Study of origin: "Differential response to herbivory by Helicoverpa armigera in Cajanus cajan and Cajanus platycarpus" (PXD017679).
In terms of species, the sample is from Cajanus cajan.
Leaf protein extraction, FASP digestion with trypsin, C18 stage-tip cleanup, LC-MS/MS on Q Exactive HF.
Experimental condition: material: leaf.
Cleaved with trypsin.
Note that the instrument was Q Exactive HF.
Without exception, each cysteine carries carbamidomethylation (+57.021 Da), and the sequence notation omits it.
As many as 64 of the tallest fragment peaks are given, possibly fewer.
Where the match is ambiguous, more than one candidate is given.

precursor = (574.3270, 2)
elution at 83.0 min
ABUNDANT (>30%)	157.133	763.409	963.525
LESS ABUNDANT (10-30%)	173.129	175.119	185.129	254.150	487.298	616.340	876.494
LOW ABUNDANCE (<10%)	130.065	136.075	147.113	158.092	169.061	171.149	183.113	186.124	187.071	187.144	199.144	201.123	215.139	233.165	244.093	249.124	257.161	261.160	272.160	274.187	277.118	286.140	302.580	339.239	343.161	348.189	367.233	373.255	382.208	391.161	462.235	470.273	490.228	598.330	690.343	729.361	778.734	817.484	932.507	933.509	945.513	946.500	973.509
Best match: AISLFENVVR (prob. 0.99)
Molecular formula: C52H86N14O15
Theoretical neutral mass: 1146.6397 Da
Precursor mass error: -0.2 ppm
Bonds covered: 8 of 9
Source protein: Uncharacterized protein At2g17340 family (KK1_000935, A0A151SIY8)
Protein positions: 131-140
Species: Cajanus cajan
Stretches of unproven order: A1-I2
Fragment annotation: 175.119 = y1 | 274.187 = y2 | 373.255 = y3 | 487.298 = y4 | 616.340 = y5 | 763.409 = y6 | 382.208 = y6++ | 876.494 = y7 | 963.525 = y8 | 185.129 = b2 | 272.160 = b3 | 158.092 = y1-NH3 | 257.161 = y2-NH3 | 470.273 = y4-NH3 | 598.330 = y5-H2O | 945.513 = y8-H2O | 946.500 = y8-NH3 | 254.150 = b3-H2O | 367.233 = b4-H2O | 157.133 = a2 | 171.149 = int. VV-CO | 173.129 = int. IS-CO | 183.113 = int. IS-H2O | 199.144 = int. VV | 201.123 = int. IS | 233.165 = int. LF-CO | 244.093 = int. EN | 249.124 = int. FE-CO | 261.160 = int. LF | 277.118 = int. FE | 343.161 = int. ENV | 348.189 = int. SLF | 391.161 = int. FEN | 490.228 = int. FENV